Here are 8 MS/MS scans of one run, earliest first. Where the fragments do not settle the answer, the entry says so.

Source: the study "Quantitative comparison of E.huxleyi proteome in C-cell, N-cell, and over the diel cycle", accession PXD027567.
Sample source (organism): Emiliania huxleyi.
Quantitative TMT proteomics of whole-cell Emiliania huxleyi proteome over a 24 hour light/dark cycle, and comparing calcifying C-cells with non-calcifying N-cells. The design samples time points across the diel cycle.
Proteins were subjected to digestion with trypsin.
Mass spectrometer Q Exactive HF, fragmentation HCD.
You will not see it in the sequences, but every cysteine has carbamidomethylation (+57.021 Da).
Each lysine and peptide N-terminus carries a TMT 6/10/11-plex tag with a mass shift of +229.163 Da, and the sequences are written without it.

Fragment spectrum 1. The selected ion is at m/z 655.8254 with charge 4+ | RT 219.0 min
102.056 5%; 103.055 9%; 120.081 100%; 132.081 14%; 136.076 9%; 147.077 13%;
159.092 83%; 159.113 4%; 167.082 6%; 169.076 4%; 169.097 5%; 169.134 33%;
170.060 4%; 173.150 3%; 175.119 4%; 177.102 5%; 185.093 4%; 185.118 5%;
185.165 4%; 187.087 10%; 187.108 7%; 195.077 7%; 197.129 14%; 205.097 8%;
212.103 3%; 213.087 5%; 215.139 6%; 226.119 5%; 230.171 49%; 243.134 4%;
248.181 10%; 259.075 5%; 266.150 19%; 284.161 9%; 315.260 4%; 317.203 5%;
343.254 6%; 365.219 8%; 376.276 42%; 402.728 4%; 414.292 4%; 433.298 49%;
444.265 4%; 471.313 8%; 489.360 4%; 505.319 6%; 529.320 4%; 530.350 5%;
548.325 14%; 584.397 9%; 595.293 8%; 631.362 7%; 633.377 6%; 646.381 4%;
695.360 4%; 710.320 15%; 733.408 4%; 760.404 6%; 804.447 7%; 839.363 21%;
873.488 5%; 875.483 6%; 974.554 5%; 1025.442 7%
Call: SYDDEWFGAPVSVLEM[Oxidation]DGK at M+1
Conf.: firm
Other candidates: none in contention
Mods: oxidation on M16 | Formula: C112[13C]8H177N23[15N]2O38S | Matched intensity: 72%
Labelled peaks:
| m/z | ion |
|---|---|
| 102.056 | E immonium |
| 120.081 | F immonium |
| 136.076 | Y immonium |
| 159.092 | W immonium |
| 159.113 | VS-CO internal |
| 169.097 | AP internal |
| 169.134 | PV-CO internal |
| 177.102 | FG-CO internal |
| 187.108 | VS internal |
| 197.129 | PV internal |
| 205.097 | FG internal |
| 215.139 | LE-CO internal |
| 226.119 | GAP internal |
| 230.171 | cleaved tag |
| 243.134 | LE internal |
| 266.150 | y3-NH3 2+ |
| 284.161 | PVS internal |
| 317.203 | b1 |
| 376.276 | y1 |
| 433.298 | y2 |
| 548.325 | y3 |
| 595.293 | b3 |
| 631.362 | y4-CH4SO |
| 695.360 | y4 |
| 710.320 | b4 |
| 760.404 | y5-CH4SO |
| 839.363 | b5 |
| 873.488 | y6-CH4SO |
| 1025.442 | b6 |

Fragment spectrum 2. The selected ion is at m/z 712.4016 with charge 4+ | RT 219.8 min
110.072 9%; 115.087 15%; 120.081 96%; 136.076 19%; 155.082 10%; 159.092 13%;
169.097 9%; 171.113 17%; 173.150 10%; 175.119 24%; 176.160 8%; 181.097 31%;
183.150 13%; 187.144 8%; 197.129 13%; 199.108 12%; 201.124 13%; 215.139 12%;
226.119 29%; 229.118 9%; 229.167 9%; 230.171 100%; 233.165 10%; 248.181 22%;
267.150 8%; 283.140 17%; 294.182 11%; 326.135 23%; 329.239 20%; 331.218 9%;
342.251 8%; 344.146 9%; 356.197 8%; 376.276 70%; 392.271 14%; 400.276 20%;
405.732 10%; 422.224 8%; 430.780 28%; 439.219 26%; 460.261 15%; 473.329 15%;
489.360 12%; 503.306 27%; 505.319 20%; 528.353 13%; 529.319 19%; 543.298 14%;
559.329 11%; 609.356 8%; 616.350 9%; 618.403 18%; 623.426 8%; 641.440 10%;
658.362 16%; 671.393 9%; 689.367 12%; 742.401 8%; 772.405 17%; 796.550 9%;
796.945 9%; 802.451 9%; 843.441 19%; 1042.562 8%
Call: VAEENAPTIVFIDEIDAVGTKR at M+1
Conf.: good
Other candidates: none in contention
Mods: only the fixed ones | Formula: C121[13C]8H211N29[15N]2O40 | Matched intensity: 35%
Labelled peaks:
| m/z | ion |
|---|---|
| 120.081 | F immonium |
| 175.119 | y1 |
| 230.171 | cleaved tag |
| 283.140 | NAP internal |
| 329.239 | b1 |
| 400.276 | b2 |
| 430.780 | y6 2+ |
| 529.319 | b3 |
| 609.356 | y9 2+ |
| 658.362 | b4 |
| 772.405 | b5 |
| 796.945 | y12 2+ |
| 843.441 | b6 |

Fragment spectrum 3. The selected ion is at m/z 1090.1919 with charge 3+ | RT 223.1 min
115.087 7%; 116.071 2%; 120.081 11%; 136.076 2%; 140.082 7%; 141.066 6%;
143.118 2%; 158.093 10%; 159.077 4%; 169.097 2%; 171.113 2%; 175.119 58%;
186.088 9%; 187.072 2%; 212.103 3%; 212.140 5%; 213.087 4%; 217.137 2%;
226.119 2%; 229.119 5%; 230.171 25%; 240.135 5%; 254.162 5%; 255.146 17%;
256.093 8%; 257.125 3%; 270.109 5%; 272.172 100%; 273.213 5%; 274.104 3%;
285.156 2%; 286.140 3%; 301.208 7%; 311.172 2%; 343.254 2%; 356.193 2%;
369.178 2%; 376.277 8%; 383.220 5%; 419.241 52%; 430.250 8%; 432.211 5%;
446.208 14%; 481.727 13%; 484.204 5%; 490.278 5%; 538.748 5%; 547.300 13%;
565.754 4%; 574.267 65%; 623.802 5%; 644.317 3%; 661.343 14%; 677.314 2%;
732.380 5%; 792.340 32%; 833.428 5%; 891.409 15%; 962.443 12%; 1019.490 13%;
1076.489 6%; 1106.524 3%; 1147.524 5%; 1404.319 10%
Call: AECSDVANAVLDGTDAVMLSGETANGAFPR at M+1
Conf.: firm
Other candidates: none in contention
Mods: only the fixed ones | Formula: C133[13C]4H220N37[15N]O50S2 | Matched intensity: 71%
Labelled peaks:
| m/z | ion |
|---|---|
| 120.081 | F immonium |
| 141.066 | GT-H2O internal |
| 143.118 | VA-CO internal |
| 158.093 | y1-NH3 |
| 159.077 | GT internal |
| 171.113 | VA internal |
| 175.119 | y1 |
| 186.088 | AN internal |
| 187.072 | DA internal |
| 229.119 | LD internal |
| 230.171 | cleaved tag |
| 254.162 | y2-H2O |
| 255.146 | y2-NH3 |
| 256.093 | DGT-H2O internal |
| 257.125 | ANA internal |
| 272.172 | y2 |
| 273.213 | a1 |
| 274.104 | DGT internal |
| 285.156 | VAN internal |
| 286.140 | DVA internal |
| 301.208 | b1 |
| 356.193 | VANA internal |
| 419.241 | y3 |
| 430.250 | b2 |
| 490.278 | y4 |
| 547.300 | y5 |
| 644.317 | y6-NH3 |
| 661.343 | y6 |
| 677.314 | b4 |
| 732.380 | y7 |
| 792.340 | b5 |
| 833.428 | y8 |
| 891.409 | b6 |
| 962.443 | b7 |
| 1019.490 | y10 |
| 1076.489 | b8 |
| 1106.524 | y11 |
| 1147.524 | b9 |

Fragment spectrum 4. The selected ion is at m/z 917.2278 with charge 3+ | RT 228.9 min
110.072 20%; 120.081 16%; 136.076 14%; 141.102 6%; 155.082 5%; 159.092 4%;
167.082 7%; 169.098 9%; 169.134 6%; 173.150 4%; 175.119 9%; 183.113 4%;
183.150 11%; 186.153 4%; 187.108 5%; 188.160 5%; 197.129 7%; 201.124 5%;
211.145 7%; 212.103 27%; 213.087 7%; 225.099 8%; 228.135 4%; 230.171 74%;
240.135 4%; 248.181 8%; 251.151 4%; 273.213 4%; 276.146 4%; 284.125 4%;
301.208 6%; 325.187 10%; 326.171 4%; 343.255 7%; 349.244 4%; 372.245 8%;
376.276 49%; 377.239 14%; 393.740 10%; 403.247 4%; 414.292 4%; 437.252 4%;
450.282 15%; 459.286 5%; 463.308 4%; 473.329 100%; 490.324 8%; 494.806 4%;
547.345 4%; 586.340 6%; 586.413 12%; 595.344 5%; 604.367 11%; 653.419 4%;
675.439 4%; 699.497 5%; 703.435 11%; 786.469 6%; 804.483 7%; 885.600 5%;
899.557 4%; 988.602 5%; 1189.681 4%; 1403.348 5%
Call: FLGGVTIASGGVLPNIHSVLLPK at M+2
Conf.: firm
Other candidates: none in contention
Mods: only the fixed ones | Formula: C123[13C]8H217N29[15N]2O32 | Matched intensity: 70%
Labelled peaks:
| m/z | ion |
|---|---|
| 110.072 | H immonium |
| 120.081 | F immonium |
| 169.098 | SV-H2O internal |
| 183.113 | VT-H2O internal |
| 183.150 | LP-CO internal |
| 187.108 | SV internal |
| 201.124 | VT internal |
| 211.145 | LP internal |
| 212.103 | PN internal |
| 225.099 | HS internal |
| 228.135 | NI internal |
| 230.171 | cleaved tag |
| 251.151 | IH internal |
| 325.187 | LPN internal |
| 349.244 | a1 |
| 376.276 | y1 |
| 377.239 | b1 |
| 437.252 | IHSV internal |
| 473.329 | y2 |
| 490.324 | b2 |
| 547.345 | b3 |
| 586.413 | y3 |
| 604.367 | b4 |
| 675.439 | a5 |
| 699.497 | y4 |
| 703.435 | b5 |
| 786.469 | b6-H2O |
| 804.483 | b6 |
| 885.600 | y6 |
| 899.557 | b7-H2O |
| 988.602 | b8 |
| 1189.681 | b11 |

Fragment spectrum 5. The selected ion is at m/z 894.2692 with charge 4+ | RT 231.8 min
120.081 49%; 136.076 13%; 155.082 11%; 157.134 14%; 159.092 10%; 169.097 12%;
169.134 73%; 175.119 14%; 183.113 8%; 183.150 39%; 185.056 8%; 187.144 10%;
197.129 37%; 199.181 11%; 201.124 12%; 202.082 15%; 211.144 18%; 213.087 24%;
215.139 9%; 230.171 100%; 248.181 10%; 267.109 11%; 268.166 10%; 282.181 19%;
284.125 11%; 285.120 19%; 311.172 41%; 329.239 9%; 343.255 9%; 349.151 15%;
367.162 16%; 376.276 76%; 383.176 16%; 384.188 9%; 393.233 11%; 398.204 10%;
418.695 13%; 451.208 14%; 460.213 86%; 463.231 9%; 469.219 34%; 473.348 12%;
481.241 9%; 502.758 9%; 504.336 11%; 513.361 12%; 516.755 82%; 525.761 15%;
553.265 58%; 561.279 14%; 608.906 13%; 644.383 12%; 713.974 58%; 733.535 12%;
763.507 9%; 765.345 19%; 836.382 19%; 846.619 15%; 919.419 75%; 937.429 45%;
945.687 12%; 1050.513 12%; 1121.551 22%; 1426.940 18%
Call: YCPDATLAIISNPVNSTVPIAAEVLKK at M+2
Conf.: firm
Other candidates: none in contention
Mods: only the fixed ones | Formula: C153[13C]12H274N35[15N]3O46S | Matched intensity: 45%
Labelled peaks:
| m/z | ion |
|---|---|
| 136.076 | Y immonium |
| 230.171 | cleaved tag |
| 282.181 | PIA internal |
| 284.125 | PDA internal |
| 311.172 | NPV internal |
| 376.276 | y1 |
| 393.233 | b1 |
| 398.204 | SNPV internal |
| 473.348 | y4 2+ |
| 553.265 | b2 |
| 608.906 | y7 2+ |
| 713.974 | y9 2+ |
| 733.535 | y2 |
| 763.507 | y10 2+ |
| 765.345 | b4 |
| 836.382 | b5 |
| 846.619 | y3 |
| 919.419 | b6-H2O |
| 937.429 | b6 |
| 945.687 | y4 |
| 1050.513 | b7 |
| 1121.551 | b8 |
| 1426.940 | y9 |

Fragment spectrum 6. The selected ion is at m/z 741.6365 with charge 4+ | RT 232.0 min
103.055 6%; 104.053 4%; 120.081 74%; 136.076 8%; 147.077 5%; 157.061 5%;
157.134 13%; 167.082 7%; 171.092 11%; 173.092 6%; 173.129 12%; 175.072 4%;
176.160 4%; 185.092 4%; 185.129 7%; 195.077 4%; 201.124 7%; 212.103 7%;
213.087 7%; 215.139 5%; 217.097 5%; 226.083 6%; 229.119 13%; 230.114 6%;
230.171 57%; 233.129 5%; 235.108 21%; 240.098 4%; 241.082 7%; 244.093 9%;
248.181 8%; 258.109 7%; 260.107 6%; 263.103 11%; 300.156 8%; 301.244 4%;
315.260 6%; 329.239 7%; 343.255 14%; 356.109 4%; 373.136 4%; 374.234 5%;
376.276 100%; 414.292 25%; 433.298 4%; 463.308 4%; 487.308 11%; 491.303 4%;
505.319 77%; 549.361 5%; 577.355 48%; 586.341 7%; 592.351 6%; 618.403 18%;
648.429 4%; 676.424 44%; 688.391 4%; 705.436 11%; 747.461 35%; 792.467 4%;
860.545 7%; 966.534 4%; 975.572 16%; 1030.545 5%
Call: LAYVALDFDQEMQTAASSSSLEK at M+1
Conf.: firm
Other candidates: none in contention
Mods: only the fixed ones | Formula: C124[13C]8H210N28[15N]2O44S | Matched intensity: 84%
Labelled peaks:
| m/z | ion |
|---|---|
| 104.053 | M immonium |
| 120.081 | F immonium |
| 136.076 | Y immonium |
| 147.077 | SS-CO internal |
| 157.061 | SS-H2O internal |
| 157.134 | AL-CO internal |
| 173.092 | TA internal |
| 173.129 | SL-CO internal |
| 175.072 | SS internal |
| 185.129 | AL internal |
| 201.124 | SL internal |
| 212.103 | QT-H2O internal |
| 229.119 | LD internal |
| 230.114 | QT internal |
| 230.171 | cleaved tag |
| 235.108 | AY internal |
| 240.098 | QE-H2O internal |
| 244.093 | DQ internal |
| 258.109 | QE internal |
| 260.107 | MQ internal |
| 263.103 | DF internal |
| 300.156 | ALD internal |
| 315.260 | a1 |
| 343.255 | b1 |
| 373.136 | DQE internal |
| 376.276 | y1 |
| 414.292 | b2 |
| 487.308 | y2-H2O |
| 505.319 | y2 |
| 549.361 | a3 |
| 577.355 | b3 |
| 618.403 | y3 |
| 648.429 | a4 |
| 676.424 | b4 |
| 705.436 | y4 |
| 747.461 | b5 |
| 792.467 | y5 |
| 860.545 | b6 |
| 966.534 | y7 |
| 975.572 | b7 |

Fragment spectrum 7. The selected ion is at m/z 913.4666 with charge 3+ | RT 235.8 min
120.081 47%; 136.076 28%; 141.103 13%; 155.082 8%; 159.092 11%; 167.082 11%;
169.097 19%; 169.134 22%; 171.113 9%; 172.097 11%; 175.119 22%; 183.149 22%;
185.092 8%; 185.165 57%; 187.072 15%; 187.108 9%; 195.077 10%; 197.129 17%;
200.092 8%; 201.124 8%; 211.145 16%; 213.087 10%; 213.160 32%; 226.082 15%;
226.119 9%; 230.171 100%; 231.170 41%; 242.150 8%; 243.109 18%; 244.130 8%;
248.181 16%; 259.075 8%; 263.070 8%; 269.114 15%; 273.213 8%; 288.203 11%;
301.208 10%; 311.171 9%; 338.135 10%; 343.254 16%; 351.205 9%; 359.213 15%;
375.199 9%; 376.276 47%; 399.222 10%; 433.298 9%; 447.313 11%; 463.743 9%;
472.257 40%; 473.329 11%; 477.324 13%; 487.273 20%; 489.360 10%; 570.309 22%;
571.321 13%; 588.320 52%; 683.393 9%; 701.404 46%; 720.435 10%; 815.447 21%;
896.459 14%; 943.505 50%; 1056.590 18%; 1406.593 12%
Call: EQTLNQILTEM[Oxidation]DGFDGNSGVIVL
Conf.: fair
Other candidates: EQTLNQILTEM[Oxidation]DGFDGNSGVLVL - speculative
Leucine and isoleucine cannot be told apart here.
Labelled peaks for the leading candidate:
| m/z | ion |
|---|---|
| 120.081 | F immonium |
| 213.160 | y2-H2O |
| 226.119 | SGV-H2O internal |
| 230.171 | cleaved tag |
| 231.170 | y2 |
| 244.130 | SGV internal |
| 359.213 | b1 |
| 487.273 | b2 |
| 570.309 | b3-H2O |
| 588.320 | b3 |
| 683.393 | b4-H2O |
| 701.404 | b4 |
| 815.447 | b5 |
| 943.505 | b6 |
| 1056.590 | b7 |

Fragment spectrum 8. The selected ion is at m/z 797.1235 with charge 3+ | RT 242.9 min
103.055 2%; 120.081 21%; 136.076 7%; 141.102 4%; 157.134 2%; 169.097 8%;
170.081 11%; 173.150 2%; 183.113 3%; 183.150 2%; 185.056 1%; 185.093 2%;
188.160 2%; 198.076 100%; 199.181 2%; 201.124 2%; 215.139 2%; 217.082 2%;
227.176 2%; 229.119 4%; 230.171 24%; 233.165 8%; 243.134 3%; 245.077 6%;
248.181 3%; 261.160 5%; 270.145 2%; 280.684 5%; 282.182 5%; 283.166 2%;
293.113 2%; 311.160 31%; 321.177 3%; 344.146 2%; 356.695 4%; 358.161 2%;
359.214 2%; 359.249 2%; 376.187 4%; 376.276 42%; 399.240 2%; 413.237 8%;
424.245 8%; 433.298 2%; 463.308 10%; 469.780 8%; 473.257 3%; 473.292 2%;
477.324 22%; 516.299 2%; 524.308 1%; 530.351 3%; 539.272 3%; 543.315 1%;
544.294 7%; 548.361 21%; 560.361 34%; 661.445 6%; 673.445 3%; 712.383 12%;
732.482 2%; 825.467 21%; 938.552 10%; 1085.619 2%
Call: ENAPAIIFIDEVDAIATK at M+1
Conf.: firm
Other candidates: none in contention
Mods: only the fixed ones | Formula: C103[13C]8H180N22[15N]2O33 | Matched intensity: 40%
Labelled peaks:
| m/z | ion |
|---|---|
| 120.081 | F immonium |
| 230.171 | cleaved tag |
| 282.182 | PAI internal |
| 344.146 | DEV internal |
| 358.161 | IDE internal |
| 359.214 | b1 |
| 359.249 | y1-NH3 |
| 376.187 | FID internal |
| 376.276 | y1 |
| 473.257 | b2 |
| 477.324 | y2 |
| 516.299 | a3 |
| 530.351 | y3-H2O |
| 544.294 | b3 |
| 548.361 | y3 |
| 661.445 | y4 |
| 712.383 | b5 |
| 732.482 | y5 |
| 825.467 | b6 |
| 938.552 | b7 |
| 1085.619 | b8 |